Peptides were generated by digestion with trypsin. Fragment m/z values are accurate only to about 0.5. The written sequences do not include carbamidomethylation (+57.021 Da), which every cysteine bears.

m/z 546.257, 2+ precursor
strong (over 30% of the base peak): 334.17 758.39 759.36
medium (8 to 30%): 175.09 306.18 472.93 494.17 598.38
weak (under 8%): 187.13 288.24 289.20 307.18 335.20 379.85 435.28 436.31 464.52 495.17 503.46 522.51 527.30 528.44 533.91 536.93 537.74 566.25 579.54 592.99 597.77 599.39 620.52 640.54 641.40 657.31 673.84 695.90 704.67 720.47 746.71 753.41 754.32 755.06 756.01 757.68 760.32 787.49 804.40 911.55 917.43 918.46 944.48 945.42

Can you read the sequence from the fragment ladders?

The precursor at m/z 546.257 with charge 2+ has a neutral mass of 1090.499 Da.

y fragments, read from the C-terminus, starting with one water and one proton (19.018):
y1 175.09: +156.07 = R
y2 288.24: +113.15 = L/I
y3 435.28: +147.04 = F
y4 598.38: +163.10 = Y
y5 758.39: +160.01 = C(+57.02)
y6 944.48: +186.09 = W
Delta (MH+ - last y): 147.03 = F

b series, N-terminal residue first, counted from a proton (1.007):
b2 334.17: +333.16 = a gap that could be F + W, or M(+15.99) + W
b3 494.17: +160.00 = C(+57.02)
b4 657.31: +163.14 = Y
b5 804.40: +147.09 = F
b6 917.43: +113.03 = L/I
End of the b ladder to MH+ - H2O: 156.07 = R

The assignment is FWCYFLR, and calculation gives its mass as 1090.506 Da. Caveat: nothing in these steps tells L from I.

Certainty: confident, 99%
Annotation:
m/z 758.39: y5
m/z 334.17: b2
m/z 759.36: y5+i
m/z 598.38: y4
m/z 306.18: a2
m/z 494.17: b3
m/z 472.93: y6²⁺
m/z 175.09: y1
m/z 435.28: y3
m/z 599.39: y4+i
m/z 288.24: y2
m/z 944.48: y6
m/z 495.17: b3+i
m/z 917.43: b6
m/z 379.85: y5²⁺
m/z 804.40: b5
m/z 657.31: b4
m/z 945.42: y6+i
m/z 918.46: b6+i
m/z 436.31: y3+i